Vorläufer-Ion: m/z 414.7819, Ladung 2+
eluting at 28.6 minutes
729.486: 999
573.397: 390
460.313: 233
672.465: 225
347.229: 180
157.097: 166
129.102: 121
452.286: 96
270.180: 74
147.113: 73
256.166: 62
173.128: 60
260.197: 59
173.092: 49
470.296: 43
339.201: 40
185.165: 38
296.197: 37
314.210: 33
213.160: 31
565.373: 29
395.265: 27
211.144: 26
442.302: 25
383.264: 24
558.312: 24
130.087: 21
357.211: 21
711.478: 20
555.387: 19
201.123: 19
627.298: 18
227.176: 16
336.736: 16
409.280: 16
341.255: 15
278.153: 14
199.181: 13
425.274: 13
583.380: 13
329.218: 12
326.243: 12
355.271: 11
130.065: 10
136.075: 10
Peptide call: VGVLLSIK
Confidence: firm
Mods: none
Calculated monoisotopic mass: 827.5480 Da
Error: +1.5 ppm
Backbone bonds with an ion: 7 of 7
Protein's organism: Akkermansia muciniphila
Observed mass: 827.549 Da
Fragment ions:
129.102 a2
130.087 y1-NH3
147.113 y1
157.097 b2
173.128 internal LS-CO
185.165 internal VL-CO
199.181 internal LL-CO
201.123 internal LS
213.160 internal VL
227.176 internal LL
256.166 b3
260.197 y2
270.180 internal GVL
296.197 internal LLS-H2O
314.210 internal LLS
326.243 internal VLL
329.218 y3-H2O
336.736 y6 2+
347.229 y3
383.264 internal GVLL
442.302 y4-H2O
460.313 y4
555.387 y5-H2O
573.397 y5
672.465 y6
711.478 y7-H2O
729.486 y7

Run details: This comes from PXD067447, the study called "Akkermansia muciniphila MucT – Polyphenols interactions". Sampled organism(s): Akkermansia muciniphila ATCC BAA-835. Conditions of this sample: strain: MucT (ATCC BAA-835); material: cells; medium: basal medium; treatment: vehicle control; time: 21 h. The protease here was trypsin. Setup: Orbitrap Exploris 480, HCD.